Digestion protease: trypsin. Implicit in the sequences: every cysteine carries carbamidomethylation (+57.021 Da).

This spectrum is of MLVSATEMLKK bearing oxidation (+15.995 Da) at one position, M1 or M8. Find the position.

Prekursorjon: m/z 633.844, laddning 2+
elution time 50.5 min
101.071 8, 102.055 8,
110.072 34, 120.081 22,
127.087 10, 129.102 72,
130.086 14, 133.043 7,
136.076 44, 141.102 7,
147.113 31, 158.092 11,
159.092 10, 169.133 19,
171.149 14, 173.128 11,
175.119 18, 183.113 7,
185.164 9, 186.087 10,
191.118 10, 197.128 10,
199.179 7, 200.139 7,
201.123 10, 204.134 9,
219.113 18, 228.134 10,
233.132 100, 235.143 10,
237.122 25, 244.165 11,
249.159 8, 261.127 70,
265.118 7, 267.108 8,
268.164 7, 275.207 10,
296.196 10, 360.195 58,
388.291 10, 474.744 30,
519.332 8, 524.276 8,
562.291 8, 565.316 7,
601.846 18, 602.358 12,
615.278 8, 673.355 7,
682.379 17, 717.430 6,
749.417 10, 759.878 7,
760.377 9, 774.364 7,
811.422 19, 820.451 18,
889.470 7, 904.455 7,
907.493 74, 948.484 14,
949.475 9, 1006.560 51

Take b2 at 261.127, b3 at 360.195 and y8 at 907.493: this evidence fits M1 and not M8. The modification lies on M1, hence M[+15.9949]LVSATEMLKK.

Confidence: 99%
Assignments: 233.132: a2, 907.493: y8, 129.102: y1-H2O, 261.127: b2, 360.195: b3, 1006.560: y9, 147.113: y1, 601.846: prec-CH4SO++, 130.086: y1-NH3, 197.128: b2-CH4SO, 388.291: y3, 275.207: y2, 296.196: b3-CH4SO, 749.417: y6, 102.055: imm. E, 519.332: y4